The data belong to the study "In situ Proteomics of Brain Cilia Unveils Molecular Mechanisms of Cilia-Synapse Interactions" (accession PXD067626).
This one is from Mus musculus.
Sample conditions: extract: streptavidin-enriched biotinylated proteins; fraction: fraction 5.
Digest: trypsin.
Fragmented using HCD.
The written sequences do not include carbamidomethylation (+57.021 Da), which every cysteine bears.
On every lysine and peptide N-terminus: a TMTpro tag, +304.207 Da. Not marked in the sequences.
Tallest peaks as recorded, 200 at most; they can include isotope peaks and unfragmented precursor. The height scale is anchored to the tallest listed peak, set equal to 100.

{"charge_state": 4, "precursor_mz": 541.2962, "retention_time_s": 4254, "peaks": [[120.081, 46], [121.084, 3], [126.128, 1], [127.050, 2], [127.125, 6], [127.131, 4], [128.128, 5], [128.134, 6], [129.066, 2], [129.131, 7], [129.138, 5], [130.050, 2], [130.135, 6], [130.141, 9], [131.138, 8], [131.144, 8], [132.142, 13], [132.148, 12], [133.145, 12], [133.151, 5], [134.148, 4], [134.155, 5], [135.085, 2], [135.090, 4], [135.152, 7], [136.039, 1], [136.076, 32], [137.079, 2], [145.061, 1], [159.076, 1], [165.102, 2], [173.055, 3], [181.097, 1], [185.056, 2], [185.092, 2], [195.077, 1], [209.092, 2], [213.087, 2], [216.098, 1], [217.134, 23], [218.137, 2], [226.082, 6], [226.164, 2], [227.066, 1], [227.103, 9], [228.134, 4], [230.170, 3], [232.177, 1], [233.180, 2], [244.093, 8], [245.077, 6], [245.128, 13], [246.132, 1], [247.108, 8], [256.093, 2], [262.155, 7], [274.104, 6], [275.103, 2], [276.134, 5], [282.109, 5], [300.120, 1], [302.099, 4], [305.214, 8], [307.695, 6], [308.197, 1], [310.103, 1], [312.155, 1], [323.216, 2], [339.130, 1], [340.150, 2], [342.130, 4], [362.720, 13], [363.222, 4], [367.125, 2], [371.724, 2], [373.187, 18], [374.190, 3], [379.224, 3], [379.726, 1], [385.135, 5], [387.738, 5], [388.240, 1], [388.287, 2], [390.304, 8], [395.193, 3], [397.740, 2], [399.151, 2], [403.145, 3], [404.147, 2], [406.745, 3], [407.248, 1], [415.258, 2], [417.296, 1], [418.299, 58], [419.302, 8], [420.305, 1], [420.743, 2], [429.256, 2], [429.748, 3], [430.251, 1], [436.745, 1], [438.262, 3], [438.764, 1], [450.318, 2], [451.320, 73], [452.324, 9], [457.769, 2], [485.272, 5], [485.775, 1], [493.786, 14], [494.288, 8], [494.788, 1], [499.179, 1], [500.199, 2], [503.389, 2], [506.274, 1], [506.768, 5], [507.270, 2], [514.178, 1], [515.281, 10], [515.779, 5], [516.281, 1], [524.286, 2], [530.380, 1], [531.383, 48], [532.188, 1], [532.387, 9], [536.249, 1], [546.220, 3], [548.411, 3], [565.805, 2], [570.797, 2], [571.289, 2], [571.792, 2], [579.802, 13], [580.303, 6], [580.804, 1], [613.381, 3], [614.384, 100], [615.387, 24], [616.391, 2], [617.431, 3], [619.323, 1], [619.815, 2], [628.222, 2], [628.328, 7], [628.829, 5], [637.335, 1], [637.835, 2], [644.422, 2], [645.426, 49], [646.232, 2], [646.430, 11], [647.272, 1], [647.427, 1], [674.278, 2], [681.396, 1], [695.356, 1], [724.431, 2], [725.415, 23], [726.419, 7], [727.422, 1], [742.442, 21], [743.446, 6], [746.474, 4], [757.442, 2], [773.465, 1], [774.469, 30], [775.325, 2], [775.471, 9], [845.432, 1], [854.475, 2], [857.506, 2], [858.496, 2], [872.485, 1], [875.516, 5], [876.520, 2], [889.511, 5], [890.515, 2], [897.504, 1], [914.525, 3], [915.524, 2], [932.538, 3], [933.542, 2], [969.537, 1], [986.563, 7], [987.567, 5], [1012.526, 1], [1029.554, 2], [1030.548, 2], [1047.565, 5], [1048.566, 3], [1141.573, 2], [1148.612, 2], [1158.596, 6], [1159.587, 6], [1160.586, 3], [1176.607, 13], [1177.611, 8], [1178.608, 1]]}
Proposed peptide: LLNETGDEPFQYK
Probability correct: 0.99
Also possible: none close
Mods: only the fixed ones
Molecular formula: C86[13C]14H154N18[15N]4O30
Monoisotopic mass: 2161.1552 Da
Error: +0.2 ppm
Matched intensity: 81%
Cleavages seen: 12 of 12
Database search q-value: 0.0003
Neutral mass: 2161.156 Da
Cleavage: one end was not made by the enzyme
Residues whose order the peaks leave open: none
Peak annotations: imm F = 120.081, imm F iso1 = 121.084, reporter ion = 126.128, reporter ion = 127.125, reporter ion = 127.131, reporter ion = 128.128, reporter ion = 128.134, reporter ion = 129.131, reporter ion = 129.138, reporter ion = 130.135, reporter ion = 130.141, reporter ion = 131.138, reporter ion = 131.144, reporter ion = 132.142, reporter ion = 132.148, reporter ion = 133.145, reporter ion = 133.151, reporter ion = 134.148, reporter ion = 134.155, reporter ion = 135.152, imm Y = 136.076, imm Y iso1 = 137.079, internal GD-CO = 145.061, internal TG = 159.076, internal GD = 173.055, internal EP-H2O = 209.092, internal NE-CO = 216.098, internal PF-CO = 217.134, internal PF-CO iso1 = 218.137, internal NE-H2O = 226.082, y1^2 = 226.164, internal DE-H2O = 227.066, internal EP = 227.103, internal LN = 228.134, internal NE = 244.093, internal DE = 245.077, internal PF = 245.128, internal PF iso1 = 246.132, internal TGD-H2O = 256.093, internal TGD = 274.104, internal FQ = 276.134, internal GDE = 302.099, tag ion = 305.214, y2^2 = 307.695, y2^2 iso1 = 308.197, internal DEP = 342.130, y3^2 = 371.724, internal PFQ = 373.187, internal PFQ iso1 = 374.190, a1 = 390.304, internal GDEP = 399.151, internal ETGD = 403.145, internal ETGD iso1 = 404.147, b1 = 418.299, b1 iso1 = 419.302, b1 iso2 = 420.305, y4-NH3^2 = 436.745, y1 = 451.320, y1 iso1 = 452.324, y5-NH3^2 = 485.272, y5-NH3^2 iso1 = 485.775, y5^2 = 493.786, y5^2 iso1 = 494.288, y5^2 iso2 = 494.788, a2 = 503.389, b2 = 531.383, b2 iso1 = 532.387, internal PFQY = 536.249, y2 = 614.384, y2 iso1 = 615.387, y2 iso2 = 616.391, a3 = 617.431, b3 = 645.426, b3 iso1 = 646.430, b3 iso2 = 647.427, y3-H2O = 724.431, y3-NH3 = 725.415, y3-NH3 iso1 = 726.419, y3-NH3 iso2 = 727.422, y3 = 742.442, y3 iso1 = 743.446, a4 = 746.474, b4-NH3 = 757.442, b4 = 774.469, b4 iso1 = 775.471, b5-H2O = 857.506, b5-NH3 = 858.496, y4-NH3 = 872.485, b5 = 875.516, b5 iso1 = 876.520, y4 = 889.511, y4 iso1 = 890.515, b6-H2O = 914.525, b6-H2O iso1 = 915.524, b6 = 932.538, b6 iso1 = 933.542, y5-NH3 = 969.537, y5 = 986.563, y5 iso1 = 987.567, b7-H2O = 1029.554, b7 = 1047.565, b7 iso1 = 1048.566, a8 = 1148.612, b8-H2O = 1158.596, b8-NH3 = 1159.587, b8-NH3 iso1 = 1160.586, b8 = 1176.607, b8 iso1 = 1177.611, b8 iso2 = 1178.608